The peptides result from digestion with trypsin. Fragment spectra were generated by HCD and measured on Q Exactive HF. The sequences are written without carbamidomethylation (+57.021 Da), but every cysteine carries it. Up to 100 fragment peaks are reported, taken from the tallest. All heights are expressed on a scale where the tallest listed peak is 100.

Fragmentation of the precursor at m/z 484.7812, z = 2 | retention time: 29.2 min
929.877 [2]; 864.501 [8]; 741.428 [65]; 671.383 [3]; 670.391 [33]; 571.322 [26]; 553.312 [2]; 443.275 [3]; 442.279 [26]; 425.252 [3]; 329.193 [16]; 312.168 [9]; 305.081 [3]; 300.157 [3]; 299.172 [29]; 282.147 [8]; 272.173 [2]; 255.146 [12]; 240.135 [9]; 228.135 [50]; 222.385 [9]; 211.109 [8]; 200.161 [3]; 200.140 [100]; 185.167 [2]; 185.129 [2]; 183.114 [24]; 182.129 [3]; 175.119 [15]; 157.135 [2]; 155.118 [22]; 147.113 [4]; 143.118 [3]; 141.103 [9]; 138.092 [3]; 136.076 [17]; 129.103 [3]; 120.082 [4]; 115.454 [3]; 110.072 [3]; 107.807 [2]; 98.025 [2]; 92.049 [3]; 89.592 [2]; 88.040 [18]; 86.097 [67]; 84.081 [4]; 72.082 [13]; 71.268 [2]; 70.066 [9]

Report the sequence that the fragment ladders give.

The 2+ precursor at m/z 484.7812 corresponds to a neutral mass of 967.548 Da.

y series (read from the C-terminus; start 19.018, water plus a proton):
y1 175.119: +156.101 = R
y2 272.173: +97.054 = P
y3 329.193: +57.020 = G
y4 442.279: +113.086 = L/I
y5 571.322: +129.043 = E
y6 670.391: +99.069 = V
y7 741.428: +71.037 = A
How far from the last y ion to MH+? 227.13 = possibly A + R, or L/I + N, or Q + V

The b series is read from the N-terminus and starts from a proton (1.007):
b2 228.135: +227.128 = possibly A + R, or L/I + N, or Q + V
b3 299.172: +71.037 = A

Combined: <227.128>AVELGPR. These steps give only the mass of each gap. L stands for leucine or isoleucine, which have the same mass.

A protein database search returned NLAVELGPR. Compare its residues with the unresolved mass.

- NL: calculated 227.127, observed 227.128
The whole peptide comes to 967.545 Da, against 967.548 measured.

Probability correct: 99%
Peak assignments:
ion	m/z
imm. P	70.066
imm. V	72.082
imm. L/I	86.097
int. LA-28	157.135
y1	175.119
int. LA	185.129
a2	200.140
b2-17	211.109
b2	228.135
y2-17	255.146
y2	272.173
b3-17	282.147
b3	299.172
int. AVE	300.157
y3-17	312.168
y3	329.193
y4-17	425.252
y4	442.279
y5-18	553.312
y5	571.322
y6	670.391
y7	741.428